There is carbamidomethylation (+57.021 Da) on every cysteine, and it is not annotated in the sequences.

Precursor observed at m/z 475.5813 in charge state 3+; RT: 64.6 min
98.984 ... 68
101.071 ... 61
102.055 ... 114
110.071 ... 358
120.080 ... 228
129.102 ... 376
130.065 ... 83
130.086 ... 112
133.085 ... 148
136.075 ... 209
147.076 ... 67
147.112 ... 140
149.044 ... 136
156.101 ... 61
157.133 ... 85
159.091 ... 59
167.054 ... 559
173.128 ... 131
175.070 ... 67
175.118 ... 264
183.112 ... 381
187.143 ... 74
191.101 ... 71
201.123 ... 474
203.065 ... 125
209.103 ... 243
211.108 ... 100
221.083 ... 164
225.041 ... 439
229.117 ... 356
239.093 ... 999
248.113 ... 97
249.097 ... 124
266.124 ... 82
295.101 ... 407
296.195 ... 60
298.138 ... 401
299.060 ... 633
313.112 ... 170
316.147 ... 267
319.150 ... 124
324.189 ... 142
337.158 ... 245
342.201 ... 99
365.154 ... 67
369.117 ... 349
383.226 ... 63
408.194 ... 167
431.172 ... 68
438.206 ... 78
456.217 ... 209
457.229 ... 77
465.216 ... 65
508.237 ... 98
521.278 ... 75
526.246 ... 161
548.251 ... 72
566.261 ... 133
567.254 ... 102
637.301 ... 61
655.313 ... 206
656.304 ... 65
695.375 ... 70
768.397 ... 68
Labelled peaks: 201.123 -> a2, 298.138 -> int IDS-H2O, 110.071 -> imm. H, 229.117 -> b2, 316.147 -> int IDS, 337.158 -> int AQH, 456.217 -> y5, 655.313 -> y7, 408.194 -> int AQHA, 526.246 -> b5-H2O, 324.189 -> b3-H2O, 566.261 -> y6-H2O, 102.055 -> a1, 567.254 -> y6-NH3, 211.108 -> b2-H2O, 342.201 -> b3, 266.124 -> int HAG, 438.206 -> y5-H2O, 457.229 -> b4, 191.101 -> y2, 768.397 -> y8, 637.301 -> y7-H2O, 101.071 -> imm. Q
ID: EVIDSLLAQHAGTA [0.99]
Modified residues: none
Chemical formula: C61H101N17O22
Theoretical neutral mass: 1423.7307 Da
Mass error: -6.1 ppm
Bonds covered: 7 of 13
Protein: Thioredoxin (trxA, A0A0K2GBA9)

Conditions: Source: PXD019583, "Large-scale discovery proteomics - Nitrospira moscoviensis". The sample analysed here came from Nitrospira moscoviensis. Experimental condition: run type: fraction series; strain: M-1; genome: NZ_CP011801.1; material: cells; medium: NOB mineral salts medium with nitrite; setting: membrane bioreactor, steady state; extract: soluble protein fraction, high pH reversed-phase fractionated; fraction: high pH fraction 4. For digestion, trypsin was used. The instrument was Q Exactive.